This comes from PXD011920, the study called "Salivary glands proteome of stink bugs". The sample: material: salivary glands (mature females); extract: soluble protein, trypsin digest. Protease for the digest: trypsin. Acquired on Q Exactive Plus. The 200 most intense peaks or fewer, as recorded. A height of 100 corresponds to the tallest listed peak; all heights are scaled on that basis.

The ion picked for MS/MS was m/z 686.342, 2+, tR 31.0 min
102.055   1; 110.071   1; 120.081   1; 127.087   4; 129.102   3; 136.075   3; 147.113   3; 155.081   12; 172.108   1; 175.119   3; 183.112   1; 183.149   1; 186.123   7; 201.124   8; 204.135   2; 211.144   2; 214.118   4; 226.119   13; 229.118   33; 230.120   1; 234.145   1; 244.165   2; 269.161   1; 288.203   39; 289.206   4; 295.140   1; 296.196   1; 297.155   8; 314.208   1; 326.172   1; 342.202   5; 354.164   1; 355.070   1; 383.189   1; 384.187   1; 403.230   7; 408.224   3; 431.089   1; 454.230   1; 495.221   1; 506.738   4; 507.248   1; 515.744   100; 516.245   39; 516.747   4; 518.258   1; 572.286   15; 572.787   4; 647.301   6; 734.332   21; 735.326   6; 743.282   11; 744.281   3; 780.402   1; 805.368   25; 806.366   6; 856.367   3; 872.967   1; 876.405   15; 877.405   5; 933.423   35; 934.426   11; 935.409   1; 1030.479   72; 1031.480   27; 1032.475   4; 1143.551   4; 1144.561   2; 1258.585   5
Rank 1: IDLPGAASEDDLR [99%]
Mods: none
Monoisotopic mass: 1370.6678 Da
Backbone bonds with an ion: 12 of 12
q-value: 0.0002
Annotation: Imm-E (102.055); int. PG-CO (127.087); int. PG (155.081); y1 (175.119); int. LP-CO (183.149); a2 (201.124); int. LP (211.144); int. PGA (226.119); b2 (229.118); b2 M+1 (230.120); y2 (288.203); y2 M+1 (289.206); int. PGAA (297.155); a3 (314.208); int. DLP (326.172); b3 (342.202); int. PGAAS (384.187); y3 (403.230); y10-H2O++ (506.738); y10++ (515.744); y10++ M+1 (516.245); y10++ M+2 (516.747); y4 (518.258); y11++ (572.286); y11++ M+1 (572.787); y5 (647.301); y6 (734.332); y7 (805.368); y7 M+1 (806.366); y8 (876.405); y8 M+1 (877.405); y9 (933.423); y9 M+1 (934.426); y10 (1030.479); y10 M+1 (1031.480); y10 M+2 (1032.475); y12 (1258.585)